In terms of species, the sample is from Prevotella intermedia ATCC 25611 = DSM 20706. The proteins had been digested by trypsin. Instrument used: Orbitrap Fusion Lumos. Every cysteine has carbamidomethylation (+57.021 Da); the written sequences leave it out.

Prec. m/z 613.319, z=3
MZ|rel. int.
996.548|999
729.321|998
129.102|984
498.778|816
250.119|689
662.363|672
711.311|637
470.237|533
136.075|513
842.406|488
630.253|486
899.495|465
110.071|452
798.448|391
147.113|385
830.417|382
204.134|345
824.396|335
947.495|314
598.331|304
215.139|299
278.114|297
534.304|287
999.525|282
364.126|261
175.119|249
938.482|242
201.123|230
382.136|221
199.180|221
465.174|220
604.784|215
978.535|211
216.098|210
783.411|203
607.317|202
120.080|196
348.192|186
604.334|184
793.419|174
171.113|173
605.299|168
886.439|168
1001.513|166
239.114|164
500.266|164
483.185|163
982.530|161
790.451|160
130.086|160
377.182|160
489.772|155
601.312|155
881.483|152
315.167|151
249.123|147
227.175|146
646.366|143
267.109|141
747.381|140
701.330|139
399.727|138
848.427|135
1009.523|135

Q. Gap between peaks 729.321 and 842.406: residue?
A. Gap: 113.085 | Match: leucine or isoleucine (L/I) | Residue mass: 113.084

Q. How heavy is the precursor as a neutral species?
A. 1836.935 Da [(m/z − 1.00728) × 3].

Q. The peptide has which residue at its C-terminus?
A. Lysine, i.e. K.

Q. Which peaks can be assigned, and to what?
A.
  147.113 y1+
  204.134 y2+
  470.237 y4+
  598.331 y5+
  798.448 y7+
  399.727 y7++
  899.495 y8+
  996.548 y9+
  498.778 y9++
  382.136 b3+
  483.185 b4+
  630.253 b5+
  729.321 b6+
  842.406 b7+
  129.102 y1-H2O+
  130.086 y1-NH3+
  315.167 y3-H2O+
  881.483 y8-H2O+
  978.535 y9-H2O+
  489.772 y9-H2O++
  364.126 b3-H2O+
  465.174 b4-H2O+
  711.311 b6-H2O+
  824.396 b7-H2O+
  701.330 a6+
  607.317 p-H2O+++
  201.123 SI internal
  239.114 HT internal
  249.123 TF internal
  267.109 HE internal
  348.192 TFV internal
  110.071 imm. H
  120.080 imm. F

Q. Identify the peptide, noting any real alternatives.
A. EDHTFVLPTSIKHEGK - 0.99